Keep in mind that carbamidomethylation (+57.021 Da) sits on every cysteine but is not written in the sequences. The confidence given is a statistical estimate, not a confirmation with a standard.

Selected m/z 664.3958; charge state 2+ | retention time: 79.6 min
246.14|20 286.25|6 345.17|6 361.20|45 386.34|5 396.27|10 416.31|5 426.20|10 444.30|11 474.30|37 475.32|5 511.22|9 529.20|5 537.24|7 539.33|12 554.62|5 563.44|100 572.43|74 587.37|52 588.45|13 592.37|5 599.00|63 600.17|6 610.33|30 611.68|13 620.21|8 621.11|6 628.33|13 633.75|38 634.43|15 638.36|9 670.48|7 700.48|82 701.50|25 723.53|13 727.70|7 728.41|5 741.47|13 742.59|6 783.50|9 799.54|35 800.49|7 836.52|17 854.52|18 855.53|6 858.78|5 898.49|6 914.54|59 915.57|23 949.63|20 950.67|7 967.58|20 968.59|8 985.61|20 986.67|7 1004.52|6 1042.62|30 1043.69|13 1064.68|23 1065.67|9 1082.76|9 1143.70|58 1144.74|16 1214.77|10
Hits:
1) IATGADVILIDVK 0.99
Mods: none; Chemical formula: C60H106N14O19; Theoretical neutral mass: 1326.7759 Da; Explained intensity: 82%; Cleavages seen: 11 of 12; From protein: Pyrimidine-nucleoside phosphorylase (deoA, Q601A4); Residues the ladder does not order: V12-K13
Ions assigned: 246.14 (y2+) | 361.20 (y3+) | 474.30 (y4+) | 587.37 (y5+) | 700.48 (y6+) | 799.54 (y7+) | 914.54 (y8+) | 985.61 (y9+) | 1042.62 (y10+) | 1143.70 (y11+) | 572.43 (y11++) | 1214.77 (y12+) | 286.25 (b3+) | 529.20 (b6+) | 628.33 (b7+) | 741.47 (b8+) | 854.52 (b9+) | 967.58 (b10+) | 1082.76 (b11+) | 563.44 (y11-H2O++) | 599.00 (y12-H2O++) | 396.27 (b5-H2O+) | 511.22 (b6-H2O+) | 610.33 (b7-H2O+) | 836.52 (b9-H2O+) | 949.63 (b10-H2O+) | 1064.68 (b11-H2O+) | 386.34 (a5+) | 475.32 (y4+ 13C) | 588.45 (y5+ 13C) | 701.50 (y6+ 13C) | 742.59 (b8+ 13C) | 800.49 (y7+ 13C) | 855.53 (b9+ 13C) | 915.57 (y8+ 13C) | 950.67 (b10-H2O+ 13C) | 986.67 (y9+ 13C) | 1043.69 (y10+ 13C) | 1065.67 (b11-H2O+ 13C) | 1144.74 (y11+ 13C)

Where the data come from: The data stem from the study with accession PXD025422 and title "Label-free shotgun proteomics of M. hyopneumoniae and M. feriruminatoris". Species listed for the study: Mesomycoplasma hyopneumoniae 232 and Mycoplasma feriruminatoris. Experimental condition: strain: 232; material: cells; medium: Hayflick medium without glucose with 0.5% sodium pyruvate; time: 48 h growth. The protease used was trypsin. Spectra were recorded on LTQ Orbitrap Velos using CID fragmentation. Fragment masses are of low resolution, good to about 0.5 m/z.